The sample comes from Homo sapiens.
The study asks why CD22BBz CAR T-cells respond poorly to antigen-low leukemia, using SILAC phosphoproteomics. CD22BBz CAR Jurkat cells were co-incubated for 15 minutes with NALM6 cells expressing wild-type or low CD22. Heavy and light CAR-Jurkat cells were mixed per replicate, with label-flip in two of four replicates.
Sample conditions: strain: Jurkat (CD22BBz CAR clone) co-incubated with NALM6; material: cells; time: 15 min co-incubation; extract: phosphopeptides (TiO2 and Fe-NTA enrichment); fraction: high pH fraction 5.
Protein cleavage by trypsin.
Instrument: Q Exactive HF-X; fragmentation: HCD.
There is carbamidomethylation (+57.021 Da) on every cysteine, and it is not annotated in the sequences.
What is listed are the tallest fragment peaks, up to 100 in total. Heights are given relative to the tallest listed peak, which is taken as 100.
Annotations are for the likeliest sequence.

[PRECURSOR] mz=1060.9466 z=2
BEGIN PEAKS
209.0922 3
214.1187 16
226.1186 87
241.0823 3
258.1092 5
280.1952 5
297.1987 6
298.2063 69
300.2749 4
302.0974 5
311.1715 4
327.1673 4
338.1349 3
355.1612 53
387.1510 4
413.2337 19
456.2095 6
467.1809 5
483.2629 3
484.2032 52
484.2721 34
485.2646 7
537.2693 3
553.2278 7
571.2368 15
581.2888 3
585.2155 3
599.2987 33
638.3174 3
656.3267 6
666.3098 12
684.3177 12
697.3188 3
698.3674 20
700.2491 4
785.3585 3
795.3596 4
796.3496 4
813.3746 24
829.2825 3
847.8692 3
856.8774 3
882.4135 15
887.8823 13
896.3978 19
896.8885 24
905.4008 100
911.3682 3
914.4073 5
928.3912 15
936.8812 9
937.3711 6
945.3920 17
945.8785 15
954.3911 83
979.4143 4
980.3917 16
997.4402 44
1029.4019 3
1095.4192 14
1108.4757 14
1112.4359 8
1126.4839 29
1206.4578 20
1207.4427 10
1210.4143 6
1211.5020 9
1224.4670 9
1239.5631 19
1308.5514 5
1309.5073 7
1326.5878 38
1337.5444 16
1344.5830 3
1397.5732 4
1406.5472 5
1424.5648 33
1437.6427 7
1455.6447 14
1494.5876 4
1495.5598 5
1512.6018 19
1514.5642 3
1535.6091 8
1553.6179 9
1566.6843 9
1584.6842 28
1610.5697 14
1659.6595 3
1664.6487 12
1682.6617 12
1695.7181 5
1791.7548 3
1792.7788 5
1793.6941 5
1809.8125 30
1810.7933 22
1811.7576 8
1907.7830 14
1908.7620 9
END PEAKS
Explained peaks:
ion	m/z
y_2	298.2063
y_3	413.2337
y_4	484.2721
y_5	599.2987
y_6	698.3674
y_8	980.3917
y_9	1095.4192
y_10	1224.4670
y_11	1337.5444
y_13	1553.6179
y_14	1682.6617
y_16	1907.7830
y_16^2	954.3911
b_2	214.1187
b_3	311.1715
b_6	697.3188
y_2-H2O	280.1952
y_5-H2O	581.2888
y_8-H3PO4	882.4135
y_9-H3PO4	997.4402
y_10-H3PO4	1126.4839
y_10-H2O	1206.4578
y_10-NH3	1207.4427
y_11-H3PO4	1239.5631
y_13-H3PO4	1455.6447
y_13-H2O	1535.6091
y_14-H3PO4	1584.6842
y_14-H2O	1664.6487
y_15-NH3	1793.6941
y_15-H3PO4^2	856.8774
y_16-H3PO4	1809.8125
y_16-H3PO4^2	905.4008
y_16-H2O^2	945.3920
y_16-NH3^2	945.8785
internal-PQ	226.1186
internal-QE	258.1092
internal-DAD	302.0974
internal-PQE	355.1612
internal-QEE	387.1510
internal-PQEE	484.2032
internal-PQEES	571.2368
internal-PQEESL	684.3177
Potential peptides:
* NVPQEESLEDS[Phospho]DVDADFK[Label:2H(4)], almost certain, 99%
Chemical formula: C85H126[2H]4N21O40P | Monoisotopic mass: 2119.8773 Da | Precursor error: +0.7 ppm | Matched intensity: 67% | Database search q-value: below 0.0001 | Order taken from the database: N1-V2, S11-D12, F17-K18